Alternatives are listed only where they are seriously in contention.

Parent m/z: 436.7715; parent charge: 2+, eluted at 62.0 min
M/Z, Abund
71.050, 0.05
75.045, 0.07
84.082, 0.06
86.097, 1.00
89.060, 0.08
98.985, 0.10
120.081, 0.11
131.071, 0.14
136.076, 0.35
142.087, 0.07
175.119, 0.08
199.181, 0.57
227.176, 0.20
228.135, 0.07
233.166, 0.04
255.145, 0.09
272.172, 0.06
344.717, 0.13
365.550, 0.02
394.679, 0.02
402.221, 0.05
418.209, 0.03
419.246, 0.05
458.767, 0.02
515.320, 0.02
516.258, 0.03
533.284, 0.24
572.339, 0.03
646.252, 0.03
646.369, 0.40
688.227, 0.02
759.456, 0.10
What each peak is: 175.119 = y1 +R, 272.172 = y2 +P, 419.246 = y3 +F, 533.284 = y4 +N, 646.369 = y5 +I, 759.456 = y6 +L, 227.176 = b2 +LL, 255.145 = y2-NH3, 402.221 = y3-NH3, 516.258 = y4-NH3, 199.181 = a2, 228.135 = internal IN, 86.097 = immonium L/I, 120.081 = immonium F
Best hit: LLINFPR
ID confidence: 99%
Mods: none
Error: +0.5 ppm
Matched intensity: 70%
Bond coverage: 6 of 6
Protein: H/ACA ribonucleoprotein complex subunit 4, putative (PF3D7_1417500, Q8ILS0)
Position in protein: 264-270
Protein's organism: Plasmodium falciparum
Observed mass: 871.528 Da
Residues the ladder does not order: none

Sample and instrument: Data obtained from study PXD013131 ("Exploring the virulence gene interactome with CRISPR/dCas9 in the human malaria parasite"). Taxonomy: Plasmodium falciparum 3D7. The study identifies proteins associated with var virulence gene regulatory elements in Plasmodium falciparum by targeting a tagged, catalytically inactive Cas9 to var promoters or introns, cross-linking, and immunoprecipitating chromatin for label-free proteomics. A non-targeted dCas9 strain served as background control, with replicate immunoprecipitations per strain. Sample conditions: strain: 3D7. The digest was prepared with trypsin. Acquisition: HCD on Q Exactive HF-X.